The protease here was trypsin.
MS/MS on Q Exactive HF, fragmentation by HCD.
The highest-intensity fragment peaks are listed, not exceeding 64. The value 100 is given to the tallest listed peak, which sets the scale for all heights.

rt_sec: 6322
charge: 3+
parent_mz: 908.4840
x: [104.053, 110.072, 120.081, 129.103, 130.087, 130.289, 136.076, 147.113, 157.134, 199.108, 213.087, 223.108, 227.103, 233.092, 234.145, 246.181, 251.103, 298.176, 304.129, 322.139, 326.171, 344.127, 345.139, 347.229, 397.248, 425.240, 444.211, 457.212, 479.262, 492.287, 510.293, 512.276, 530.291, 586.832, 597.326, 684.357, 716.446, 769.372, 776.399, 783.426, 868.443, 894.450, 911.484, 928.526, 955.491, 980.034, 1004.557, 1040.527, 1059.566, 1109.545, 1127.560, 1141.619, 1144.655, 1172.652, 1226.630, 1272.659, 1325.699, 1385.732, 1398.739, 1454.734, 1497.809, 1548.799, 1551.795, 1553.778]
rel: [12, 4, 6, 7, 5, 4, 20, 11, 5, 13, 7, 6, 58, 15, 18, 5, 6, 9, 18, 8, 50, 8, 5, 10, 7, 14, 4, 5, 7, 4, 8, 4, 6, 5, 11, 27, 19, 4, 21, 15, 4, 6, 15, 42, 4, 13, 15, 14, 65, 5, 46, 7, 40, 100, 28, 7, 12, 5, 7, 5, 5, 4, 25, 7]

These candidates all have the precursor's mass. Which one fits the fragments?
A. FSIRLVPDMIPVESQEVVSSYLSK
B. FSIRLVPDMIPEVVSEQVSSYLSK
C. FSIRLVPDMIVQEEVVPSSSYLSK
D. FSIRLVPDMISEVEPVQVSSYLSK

B.

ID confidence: 99%
Interpreted peaks: 1172.652 [b10], 1059.566 [b9], 227.103 [internal PE], 326.171 [internal PEV], 1127.560 [y10], 928.526 [b8], 1144.655 [a10], 1226.630 [y11], 684.357 [y6], 1551.795 [y14], 776.399 [y14 2+], 136.076 [imm. Y], 716.446 [b6], 234.145 [y2], 783.426 [y7], 911.484 [y8], 233.092 [internal SY-H2O], 425.240 [internal LVPD], 1040.527 [y9], 199.108 [internal PE-CO], 104.053 [imm. M], 1325.699 [y12], 147.113 [y1], 597.326 [y5], 347.229 [y3], 344.127 [internal PDM], 510.293 [y4], 213.087 [internal PD], 1398.739 [b12], 129.103 [y1-H2O], 120.081 [imm. F], 223.108 [internal SY-CO], 251.103 [internal SY], 530.291 [b9 2+], 894.450 [y8-NH3], 130.087 [y1-NH3], 586.832 [b10 2+], 1497.809 [b13], 457.212 [internal PDMI], 345.139 [internal SEQ], 1454.734 [y13], 1109.545 [y10-H2O], 444.211 [internal VSEQ], 512.276 [internal PEVVS], 492.287 [y4-H2O]